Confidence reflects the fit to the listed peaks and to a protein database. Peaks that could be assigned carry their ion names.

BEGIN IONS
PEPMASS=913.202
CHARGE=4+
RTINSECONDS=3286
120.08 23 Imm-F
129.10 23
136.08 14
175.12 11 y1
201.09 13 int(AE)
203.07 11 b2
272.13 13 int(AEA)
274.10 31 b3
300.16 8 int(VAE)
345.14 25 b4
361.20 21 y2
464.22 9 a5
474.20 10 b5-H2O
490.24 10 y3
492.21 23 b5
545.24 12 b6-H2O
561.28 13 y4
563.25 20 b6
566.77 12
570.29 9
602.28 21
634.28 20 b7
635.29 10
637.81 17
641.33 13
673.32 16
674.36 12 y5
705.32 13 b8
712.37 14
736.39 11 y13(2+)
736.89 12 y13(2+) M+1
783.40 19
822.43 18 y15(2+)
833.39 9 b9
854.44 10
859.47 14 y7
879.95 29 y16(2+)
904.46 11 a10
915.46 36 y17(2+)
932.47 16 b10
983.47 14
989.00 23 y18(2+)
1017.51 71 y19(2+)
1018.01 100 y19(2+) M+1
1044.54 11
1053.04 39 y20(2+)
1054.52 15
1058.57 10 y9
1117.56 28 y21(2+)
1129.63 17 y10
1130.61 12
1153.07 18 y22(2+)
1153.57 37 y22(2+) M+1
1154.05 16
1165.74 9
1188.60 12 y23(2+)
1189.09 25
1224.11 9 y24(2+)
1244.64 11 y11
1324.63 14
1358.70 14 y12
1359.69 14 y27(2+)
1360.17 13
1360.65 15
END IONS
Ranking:
1) SDAAFAAAQVAEAAAAEAGFADTALNDAAQGKIAEWR [0.99]
PTMs: none | Calculated mass: 3648.7445 Da | Explained intensity: 73% | Cleavages seen: 30 of 36 | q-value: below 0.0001 | From protein: UPF0324 membrane protein DVU_0943 (DVU_0943, Q72DI6) | Organism: Nitratidesulfovibrio vulgaris

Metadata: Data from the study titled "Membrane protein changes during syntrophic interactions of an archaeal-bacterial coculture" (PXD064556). The study covers Nitratidesulfovibrio vulgaris str. Hildenborough and Methanococcus maripaludis S2. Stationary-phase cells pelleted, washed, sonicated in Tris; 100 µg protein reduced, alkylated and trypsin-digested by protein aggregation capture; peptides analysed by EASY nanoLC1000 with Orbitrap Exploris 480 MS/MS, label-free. Proteolytic enzyme: trypsin. Spectra from Orbitrap Exploris 480, fragmentation method HCD.